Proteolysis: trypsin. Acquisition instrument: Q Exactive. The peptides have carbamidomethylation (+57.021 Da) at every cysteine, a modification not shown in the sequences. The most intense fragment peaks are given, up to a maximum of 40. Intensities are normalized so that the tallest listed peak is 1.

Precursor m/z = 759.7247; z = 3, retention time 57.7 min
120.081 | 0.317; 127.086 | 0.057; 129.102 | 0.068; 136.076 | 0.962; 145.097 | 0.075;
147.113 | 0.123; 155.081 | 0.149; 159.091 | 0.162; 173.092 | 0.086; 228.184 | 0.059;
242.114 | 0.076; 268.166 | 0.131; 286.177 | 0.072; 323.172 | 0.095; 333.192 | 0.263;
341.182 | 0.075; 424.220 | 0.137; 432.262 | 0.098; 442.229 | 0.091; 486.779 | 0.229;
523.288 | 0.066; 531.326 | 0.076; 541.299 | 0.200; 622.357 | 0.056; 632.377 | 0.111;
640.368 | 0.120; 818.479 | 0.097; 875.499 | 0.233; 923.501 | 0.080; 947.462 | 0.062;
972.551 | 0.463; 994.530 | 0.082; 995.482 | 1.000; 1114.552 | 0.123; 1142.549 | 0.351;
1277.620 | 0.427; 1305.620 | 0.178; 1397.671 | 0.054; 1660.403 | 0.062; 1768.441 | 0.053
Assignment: ATLVCLISDFYPGSVTVVWK with a sodium ion in place of a proton (+21.982 Da) (unlocalised) (confidence 90%)
Observed mass: 2276.152 Da
Matched peaks:
120.081 | 0.317 "F immonium"; 127.086 | 0.057 "unknown"; 129.102 | 0.068 "y_1-18"; 136.076 | 0.962 "Y immonium"; 145.097 | 0.075 "a_2";
147.113 | 0.123 "y_1"; 155.081 | 0.149 "b_2-18"; 159.091 | 0.162 "W immonium"; 173.092 | 0.086 "b_2"; 228.184 | 0.059 "unknown";
242.114 | 0.076 "PGS internal"; 268.166 | 0.131 "b_3-18"; 286.177 | 0.072 "b_3"; 323.172 | 0.095 "unknown"; 333.192 | 0.263 "y_2";
341.182 | 0.075 "PGSV internal"; 424.220 | 0.137 "unknown"; 432.262 | 0.098 "y_3"; 442.229 | 0.091 "PGSVT internal"; 486.779 | 0.229 "y_9^2";
523.288 | 0.066 "unknown"; 531.326 | 0.076 "y_4"; 541.299 | 0.200 "PGSVTV internal"; 622.357 | 0.056 "unknown"; 632.377 | 0.111 "y_5";
640.368 | 0.120 "unknown"; 818.479 | 0.097 "y_7"; 875.499 | 0.233 "y_8"; 923.501 | 0.080 "unknown"; 947.462 | 0.062 "unknown";
972.551 | 0.463 "y_9"; 994.530 | 0.082 "unknown"; 995.482 | 1.000 "b_9"; 1114.552 | 0.123 "a_10"; 1142.549 | 0.351 "b_10";
1277.620 | 0.427 "a_11"; 1305.620 | 0.178 "b_11"; 1397.671 | 0.054 "unknown"; 1660.403 | 0.062 "unknown"; 1768.441 | 0.053 "unknown"